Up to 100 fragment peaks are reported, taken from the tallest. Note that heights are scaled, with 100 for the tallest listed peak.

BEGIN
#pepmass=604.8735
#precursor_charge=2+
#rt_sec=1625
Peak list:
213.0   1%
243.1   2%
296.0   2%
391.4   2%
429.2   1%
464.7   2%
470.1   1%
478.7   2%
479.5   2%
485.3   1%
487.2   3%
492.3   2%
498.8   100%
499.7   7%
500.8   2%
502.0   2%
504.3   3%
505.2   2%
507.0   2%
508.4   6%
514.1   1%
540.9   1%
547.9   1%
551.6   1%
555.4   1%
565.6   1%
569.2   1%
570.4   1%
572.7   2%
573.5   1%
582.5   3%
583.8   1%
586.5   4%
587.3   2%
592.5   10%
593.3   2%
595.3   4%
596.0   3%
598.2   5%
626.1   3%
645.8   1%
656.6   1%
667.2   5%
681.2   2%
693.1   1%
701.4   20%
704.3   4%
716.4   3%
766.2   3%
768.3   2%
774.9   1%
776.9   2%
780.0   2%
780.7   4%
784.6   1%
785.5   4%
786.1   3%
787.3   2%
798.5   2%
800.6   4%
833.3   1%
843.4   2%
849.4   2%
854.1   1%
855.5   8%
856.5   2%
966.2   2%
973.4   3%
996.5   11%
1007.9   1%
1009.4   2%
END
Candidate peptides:
- VIPVVPSTGLAR | 90%
Chemical formula: C55H97N15O15; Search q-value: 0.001; Observed mass: 1207.732 Da
Fragment ions:
391.4,b4-H2O
498.8,y10 2+
508.4,b5
596.0,precursor-H2O 2+
701.4,y7
800.6,y8
996.5,y10

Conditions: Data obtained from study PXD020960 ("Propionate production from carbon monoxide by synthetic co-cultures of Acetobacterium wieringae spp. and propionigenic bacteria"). The study's record names Acetobacterium wieringae and Anaerotignum neopropionicum DSM 3847. The sample: strain: Acetobacterium wieringae strain JM + Anaerotignum neopropionicum DSM 3847; material: cell pellet; treatment: carbon monoxide with 20 mM acetate; medium: basal medium with 1 mM formate, 0.1 g/L yeast extract, 20 mM acetate, CO/N2/CO2 (50:30:20) headspace; time: day 4; extract: SDS lysate, in-gel trypsin digest; fraction: gel slice 1. The digestion used trypsin. Data were collected with CID fragmentation on LTQ Orbitrap. MS2 resolution: low (0.5 m/z tolerance).